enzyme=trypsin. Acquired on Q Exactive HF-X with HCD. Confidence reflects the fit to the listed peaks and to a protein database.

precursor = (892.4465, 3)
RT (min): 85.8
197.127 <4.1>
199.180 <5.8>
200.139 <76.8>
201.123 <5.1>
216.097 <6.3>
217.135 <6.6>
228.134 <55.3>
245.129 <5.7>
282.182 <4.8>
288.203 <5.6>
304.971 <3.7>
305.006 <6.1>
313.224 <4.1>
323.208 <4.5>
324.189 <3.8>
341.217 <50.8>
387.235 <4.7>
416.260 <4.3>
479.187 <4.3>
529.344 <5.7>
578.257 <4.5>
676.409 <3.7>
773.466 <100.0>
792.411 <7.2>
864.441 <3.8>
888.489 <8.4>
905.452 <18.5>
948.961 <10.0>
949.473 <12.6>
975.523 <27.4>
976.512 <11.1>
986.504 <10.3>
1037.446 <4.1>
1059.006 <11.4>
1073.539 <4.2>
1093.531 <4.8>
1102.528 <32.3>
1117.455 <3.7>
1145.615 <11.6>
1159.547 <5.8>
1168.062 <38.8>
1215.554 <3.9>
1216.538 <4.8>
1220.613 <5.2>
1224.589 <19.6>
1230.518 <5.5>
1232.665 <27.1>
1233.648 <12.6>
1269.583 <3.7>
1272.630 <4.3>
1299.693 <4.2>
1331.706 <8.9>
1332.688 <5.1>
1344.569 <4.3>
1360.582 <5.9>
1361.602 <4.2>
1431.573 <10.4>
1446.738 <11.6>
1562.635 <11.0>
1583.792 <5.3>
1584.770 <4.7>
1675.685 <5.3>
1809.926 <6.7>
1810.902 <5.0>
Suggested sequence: NLIMSGYSPEHDVSGISDPFLQIR
Probability correct: 99%
Modified residues: none | Elemental formula: C118H183N31O38S | Error: +4.3 ppm | Bond coverage: 18 of 23
Matched peaks: 773.466 = y6, 200.139 = a2, 228.134 = b2, 341.217 = b3, 1168.062 = y21++, 1102.528 = y20++, 975.523 = y8, 1232.665 = y11, 1224.589 = y22++, 905.452 = y16++, 1446.738 = y13, 1145.615 = y10, 1059.006 = y19++, 948.961 = y17++, 1331.706 = y12, 888.489 = y7, 792.411 = y14++, 1809.926 = y16, 217.135 = internal IM-CO, 1159.547 = y21-NH3++, 245.129 = internal IM, 529.344 = y4, 288.203 = y2, 1583.792 = y14, 201.123 = internal IS, 1093.531 = y20-H2O++, 387.235 = y6++, 578.257 = internal PEHDV, 323.208 = b3-H2O, 1344.569 = b12, 416.260 = y3, 479.187 = internal PEHD, 1272.630 = y23-NH3++, 313.224 = a3, 324.189 = b3-NH3, 676.409 = y5